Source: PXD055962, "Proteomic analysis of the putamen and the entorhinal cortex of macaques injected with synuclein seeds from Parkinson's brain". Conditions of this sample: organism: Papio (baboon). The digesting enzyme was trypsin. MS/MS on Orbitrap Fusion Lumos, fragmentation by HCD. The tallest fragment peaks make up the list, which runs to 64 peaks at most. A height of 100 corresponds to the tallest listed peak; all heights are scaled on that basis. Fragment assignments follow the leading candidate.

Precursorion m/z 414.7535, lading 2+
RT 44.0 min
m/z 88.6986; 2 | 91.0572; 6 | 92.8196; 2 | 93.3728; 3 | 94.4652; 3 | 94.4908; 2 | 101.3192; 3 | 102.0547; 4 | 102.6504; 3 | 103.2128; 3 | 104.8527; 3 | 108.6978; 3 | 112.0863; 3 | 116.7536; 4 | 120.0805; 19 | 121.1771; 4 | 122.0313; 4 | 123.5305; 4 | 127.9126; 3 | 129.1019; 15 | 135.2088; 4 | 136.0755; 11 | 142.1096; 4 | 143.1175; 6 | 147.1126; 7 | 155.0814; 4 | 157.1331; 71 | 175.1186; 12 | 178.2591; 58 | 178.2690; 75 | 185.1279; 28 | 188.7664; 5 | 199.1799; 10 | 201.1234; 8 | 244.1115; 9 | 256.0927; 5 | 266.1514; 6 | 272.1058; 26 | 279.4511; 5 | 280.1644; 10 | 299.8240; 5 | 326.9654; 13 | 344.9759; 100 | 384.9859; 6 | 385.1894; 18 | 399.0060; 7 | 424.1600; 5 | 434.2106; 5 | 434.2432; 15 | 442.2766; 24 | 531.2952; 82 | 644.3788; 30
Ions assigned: y1-H2O = 129.1019, y1 = 147.1126, a2 = 157.1331, b2 = 185.1279, y4^2+ = 266.1514, IPC[+71.0371] internal = 385.1894, y3 = 434.2432, y4 = 531.2952, y5 = 644.3788
Possible identities:
1. AIIPC[+71.0371]IK: 15%
2. AILPC[+71.0371]LK: 15%
3. AILPC[+71.0371]IK: 15%